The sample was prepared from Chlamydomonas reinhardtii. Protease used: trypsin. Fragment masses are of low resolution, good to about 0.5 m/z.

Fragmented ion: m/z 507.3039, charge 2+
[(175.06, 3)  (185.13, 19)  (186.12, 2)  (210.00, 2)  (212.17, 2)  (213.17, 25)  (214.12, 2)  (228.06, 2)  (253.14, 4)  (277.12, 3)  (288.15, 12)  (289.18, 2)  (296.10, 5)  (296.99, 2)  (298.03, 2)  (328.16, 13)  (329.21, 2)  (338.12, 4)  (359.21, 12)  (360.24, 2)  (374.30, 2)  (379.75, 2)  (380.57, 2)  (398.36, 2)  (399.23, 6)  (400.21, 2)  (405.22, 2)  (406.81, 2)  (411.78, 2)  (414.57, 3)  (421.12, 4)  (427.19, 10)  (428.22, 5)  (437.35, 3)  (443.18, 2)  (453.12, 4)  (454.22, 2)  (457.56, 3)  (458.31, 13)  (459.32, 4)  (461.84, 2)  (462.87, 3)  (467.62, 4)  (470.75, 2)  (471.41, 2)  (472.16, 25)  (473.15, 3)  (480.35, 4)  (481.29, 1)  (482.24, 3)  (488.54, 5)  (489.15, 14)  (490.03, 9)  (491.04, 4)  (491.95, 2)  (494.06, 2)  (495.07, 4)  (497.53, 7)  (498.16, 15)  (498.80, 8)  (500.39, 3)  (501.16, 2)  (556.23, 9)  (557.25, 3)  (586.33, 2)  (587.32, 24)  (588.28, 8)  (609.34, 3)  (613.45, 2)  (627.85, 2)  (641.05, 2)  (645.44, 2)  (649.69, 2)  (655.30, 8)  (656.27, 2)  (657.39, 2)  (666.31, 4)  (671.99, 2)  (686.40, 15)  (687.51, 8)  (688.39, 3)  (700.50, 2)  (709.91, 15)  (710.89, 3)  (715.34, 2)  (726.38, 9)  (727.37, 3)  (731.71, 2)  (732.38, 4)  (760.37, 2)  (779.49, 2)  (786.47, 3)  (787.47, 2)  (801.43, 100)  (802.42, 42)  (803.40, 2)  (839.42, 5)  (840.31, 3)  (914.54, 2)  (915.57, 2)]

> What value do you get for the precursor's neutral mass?
The value is 1012.593 Da, the product of (m/z − 1.00728) and 2.

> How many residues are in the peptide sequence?
9 residues long.

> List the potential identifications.
VIDVEVALR (near certain)

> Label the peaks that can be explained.
m/z 175.06: y1
m/z 288.15: y2
m/z 359.21: y3
m/z 458.31: y4
m/z 587.32: y5
m/z 686.40: y6
m/z 801.43: y7
m/z 914.54: y8
m/z 213.17: b2
m/z 328.16: b3
m/z 427.19: b4
m/z 556.23: b5
m/z 655.30: b6
m/z 726.38: b7
m/z 839.42: b8
m/z 185.13: a2
m/z 399.23: a4
m/z 498.16: parent-H2O++
m/z 360.24: y3 isotope
m/z 459.32: y4 isotope
m/z 557.25: b5 isotope
m/z 588.28: y5 isotope
m/z 656.27: b6 isotope
m/z 687.51: y6 isotope
m/z 727.37: b7 isotope
m/z 802.42: y7 isotope
m/z 840.31: b8 isotope